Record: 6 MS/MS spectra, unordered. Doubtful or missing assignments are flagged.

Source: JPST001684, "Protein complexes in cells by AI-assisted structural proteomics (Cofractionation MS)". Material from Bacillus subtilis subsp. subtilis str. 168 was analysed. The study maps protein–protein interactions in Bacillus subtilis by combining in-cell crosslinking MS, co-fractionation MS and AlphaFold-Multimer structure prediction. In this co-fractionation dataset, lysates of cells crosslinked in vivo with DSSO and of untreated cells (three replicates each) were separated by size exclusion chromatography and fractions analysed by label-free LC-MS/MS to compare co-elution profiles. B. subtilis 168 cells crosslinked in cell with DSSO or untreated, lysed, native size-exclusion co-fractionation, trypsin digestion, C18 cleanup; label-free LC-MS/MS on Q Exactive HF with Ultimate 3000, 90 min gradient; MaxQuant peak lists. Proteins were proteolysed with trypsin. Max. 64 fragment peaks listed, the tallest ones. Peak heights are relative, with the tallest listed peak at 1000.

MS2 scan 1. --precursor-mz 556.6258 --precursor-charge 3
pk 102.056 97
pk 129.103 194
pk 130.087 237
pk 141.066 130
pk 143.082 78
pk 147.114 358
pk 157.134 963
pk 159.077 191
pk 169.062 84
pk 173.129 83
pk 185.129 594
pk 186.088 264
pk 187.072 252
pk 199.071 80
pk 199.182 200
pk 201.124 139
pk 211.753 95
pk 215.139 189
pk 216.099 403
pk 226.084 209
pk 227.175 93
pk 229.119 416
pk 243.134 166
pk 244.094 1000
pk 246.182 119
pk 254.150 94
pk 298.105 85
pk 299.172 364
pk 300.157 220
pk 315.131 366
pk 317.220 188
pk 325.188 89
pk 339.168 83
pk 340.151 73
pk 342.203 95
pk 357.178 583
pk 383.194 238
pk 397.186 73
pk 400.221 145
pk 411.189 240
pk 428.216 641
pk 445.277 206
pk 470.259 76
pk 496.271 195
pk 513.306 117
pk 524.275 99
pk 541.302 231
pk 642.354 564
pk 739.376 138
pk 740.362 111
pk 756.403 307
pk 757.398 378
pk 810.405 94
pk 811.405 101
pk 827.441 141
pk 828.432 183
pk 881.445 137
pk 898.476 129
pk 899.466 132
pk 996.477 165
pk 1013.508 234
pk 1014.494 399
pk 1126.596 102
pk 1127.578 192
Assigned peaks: y1 +K 147.114, y2 +V 246.182, y3 +A 317.220, y5 +GA 445.277, y8 +N[Ammonia-loss]NT 757.398, y9 +A 828.432, y10 +A 899.466, y11 +D 1014.494, y12 +L 1127.578, b2 +LA 185.129, b3 +N 299.172, b4 +E 428.216, b5 +I 541.302, y1-18 129.103, y1-17 130.087, y7-18 642.354, y8-18 739.376, y8-17 740.362, y9-18 810.405, y9-17 811.405, y10-18 881.445, y11-18 996.477, b4-17 411.189, b5-17 524.275, a2 157.134, a4 400.221, a5 513.306, int(AN[Ammonia-loss]-28) 141.066, int(AA) 143.082, int(TG) 159.077, int(AN[Ammonia-loss]) 169.062, int(AN) 186.088, int(DA) 187.072, int(IL-28) 199.182, int(LD-28) 201.124, int(EI-28) 215.139, int(NT) 216.099, int(NE-18) 226.084, int(IL) 227.175, int(LD) 229.119, int(EI) 243.134, int(NE) 244.094, int(LDA) 300.157, int(ANE) 315.131, int(NEI-18) 339.168, int(ILD) 342.203, int(NEI) 357.178, imm. E 102.056
Match: LANEILDAAN[Ammonia-loss]NTGAAVK
Confidence: toss-up, 40%
Close rivals: LANEILDAANN[Ammonia-loss]TGAAVK [long shot, 35%]; none of these [long shot, 25%]

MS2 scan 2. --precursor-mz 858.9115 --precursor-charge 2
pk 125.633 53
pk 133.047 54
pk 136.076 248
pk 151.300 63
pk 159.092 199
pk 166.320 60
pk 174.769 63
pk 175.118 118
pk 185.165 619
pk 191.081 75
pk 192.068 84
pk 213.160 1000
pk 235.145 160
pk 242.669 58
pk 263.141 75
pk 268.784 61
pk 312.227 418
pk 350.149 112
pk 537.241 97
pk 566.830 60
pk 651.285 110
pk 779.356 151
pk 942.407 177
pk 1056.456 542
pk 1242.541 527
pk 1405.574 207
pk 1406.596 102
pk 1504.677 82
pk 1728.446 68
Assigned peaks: y1 +R 175.118, y4 +STC[+71.0371] 537.241, y5 +N 651.285, y6 +Q 779.356, y7 +Y 942.407, y8 +N 1056.456, y9 +W 1242.541, y10 +Y 1405.574, y11 +V 1504.677, b2 +IV 213.160, b3 +V 312.227, a2 185.165, int(YW) 350.149, imm. Y 136.076, imm. W 159.092
Match: IVVYWNYQNSTC[+71.0371]R
Confidence: very likely, 90%

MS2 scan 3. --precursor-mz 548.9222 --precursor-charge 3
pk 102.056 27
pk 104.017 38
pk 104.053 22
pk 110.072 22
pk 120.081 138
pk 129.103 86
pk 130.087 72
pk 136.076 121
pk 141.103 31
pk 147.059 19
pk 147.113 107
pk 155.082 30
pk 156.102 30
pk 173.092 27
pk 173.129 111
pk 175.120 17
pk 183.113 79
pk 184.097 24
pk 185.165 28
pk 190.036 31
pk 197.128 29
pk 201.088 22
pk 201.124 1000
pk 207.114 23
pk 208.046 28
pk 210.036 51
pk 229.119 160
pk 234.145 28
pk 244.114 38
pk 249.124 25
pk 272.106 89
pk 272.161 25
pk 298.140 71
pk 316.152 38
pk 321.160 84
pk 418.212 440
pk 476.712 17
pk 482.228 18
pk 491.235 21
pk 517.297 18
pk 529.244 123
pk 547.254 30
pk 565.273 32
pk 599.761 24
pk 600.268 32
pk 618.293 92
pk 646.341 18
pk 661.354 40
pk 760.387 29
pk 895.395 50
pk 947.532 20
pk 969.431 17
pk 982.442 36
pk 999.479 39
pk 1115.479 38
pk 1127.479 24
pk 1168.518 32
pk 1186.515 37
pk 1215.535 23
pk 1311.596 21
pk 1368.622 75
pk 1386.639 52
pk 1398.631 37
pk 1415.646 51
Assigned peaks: none made
Match: no reliable match

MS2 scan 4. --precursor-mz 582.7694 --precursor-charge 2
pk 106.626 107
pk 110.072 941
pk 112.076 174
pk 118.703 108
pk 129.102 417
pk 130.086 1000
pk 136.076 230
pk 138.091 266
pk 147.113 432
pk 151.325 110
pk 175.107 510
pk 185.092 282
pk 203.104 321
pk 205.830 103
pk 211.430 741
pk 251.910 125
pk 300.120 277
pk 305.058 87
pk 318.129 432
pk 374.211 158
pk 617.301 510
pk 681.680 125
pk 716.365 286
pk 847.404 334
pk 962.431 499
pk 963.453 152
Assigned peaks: y3 +GQR[Methyl] 374.211, y5 +NE 617.301, y6 +V 716.365, y7 +M 847.404, y8 +D 962.431, b2 +TT 203.104, b3 +D 318.129, b2-18 185.092, b3-18 300.120, a2 175.107
Match: TTDMVNEGQR[Methyl]
Confidence: toss-up, 55%
Close rivals: TTDMVNE[Methyl]GQR [long shot, 30%]; none of these [long shot, 15%]

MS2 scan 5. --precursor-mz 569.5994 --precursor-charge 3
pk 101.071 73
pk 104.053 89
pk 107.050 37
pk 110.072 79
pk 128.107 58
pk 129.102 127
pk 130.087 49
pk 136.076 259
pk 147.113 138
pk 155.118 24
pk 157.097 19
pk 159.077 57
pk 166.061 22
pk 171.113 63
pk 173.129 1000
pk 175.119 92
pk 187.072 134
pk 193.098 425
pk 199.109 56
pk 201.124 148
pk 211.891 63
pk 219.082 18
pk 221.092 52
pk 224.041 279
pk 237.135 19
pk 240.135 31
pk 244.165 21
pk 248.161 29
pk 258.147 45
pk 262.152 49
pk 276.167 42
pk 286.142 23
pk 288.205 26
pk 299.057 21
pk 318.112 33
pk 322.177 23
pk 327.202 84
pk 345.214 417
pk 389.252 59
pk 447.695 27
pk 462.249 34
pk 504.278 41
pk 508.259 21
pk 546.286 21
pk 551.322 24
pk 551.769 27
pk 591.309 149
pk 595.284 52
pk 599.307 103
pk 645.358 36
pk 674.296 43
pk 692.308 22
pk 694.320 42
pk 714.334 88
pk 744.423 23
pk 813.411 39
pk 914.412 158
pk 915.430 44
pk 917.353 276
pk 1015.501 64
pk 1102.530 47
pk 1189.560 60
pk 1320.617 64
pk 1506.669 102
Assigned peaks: y1 +R 175.119, y2 +I 288.205, y3 +C[+71.0371] 462.249, y4 +H 599.307, y5 +D 714.334, y6 +V 813.411, y8 +TT 1015.501, y8(2+) 508.259, y9 +S 1102.530, y9(2+) 551.769, y10 +S 1189.560, y10(2+) 595.284, y11 +M 1320.617, y13 +GE 1506.669, b2 +TV 201.124, b3 +G 258.147, b3-18 240.135, a2 173.129, int(VGE) 286.142, int(GEM) 318.112, imm. M 104.053, imm. H 110.072
Match: TVGEMSSTTVDHC[+71.0371]IR
Confidence: very likely, 90%

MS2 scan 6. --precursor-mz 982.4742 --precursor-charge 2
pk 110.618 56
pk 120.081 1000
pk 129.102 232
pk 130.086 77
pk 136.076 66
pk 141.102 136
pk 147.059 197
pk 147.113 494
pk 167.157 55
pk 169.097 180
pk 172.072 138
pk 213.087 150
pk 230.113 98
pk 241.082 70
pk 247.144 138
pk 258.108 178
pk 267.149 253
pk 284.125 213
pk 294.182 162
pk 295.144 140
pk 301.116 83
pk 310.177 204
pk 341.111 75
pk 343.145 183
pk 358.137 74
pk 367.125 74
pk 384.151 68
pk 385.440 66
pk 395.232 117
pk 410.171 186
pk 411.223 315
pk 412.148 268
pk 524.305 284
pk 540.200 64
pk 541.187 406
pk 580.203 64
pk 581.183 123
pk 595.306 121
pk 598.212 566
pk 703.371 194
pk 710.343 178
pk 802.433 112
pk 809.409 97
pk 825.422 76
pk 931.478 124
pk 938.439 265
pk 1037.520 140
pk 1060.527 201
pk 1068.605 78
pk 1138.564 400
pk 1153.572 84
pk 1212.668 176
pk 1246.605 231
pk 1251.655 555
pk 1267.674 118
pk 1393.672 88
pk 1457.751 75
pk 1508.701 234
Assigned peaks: y1 +K 147.113, y2 +Y 310.177, y3 +T 411.223, y4 +I 524.305, y9 1068.605, y11 +GS 1212.668, y13 +AC[+71.0371] 1457.751, b2 +FF 295.144, b3 +D 410.171, y1-18 129.102, y1-17 130.086, a2 267.149, int(DPA) 284.125, int(PAC[+71.0371]) 343.145, imm. F 120.081, imm. Y 136.076
Match: FFDPAC[+71.0371]GSGNFLIITYK
Confidence: very likely, 90%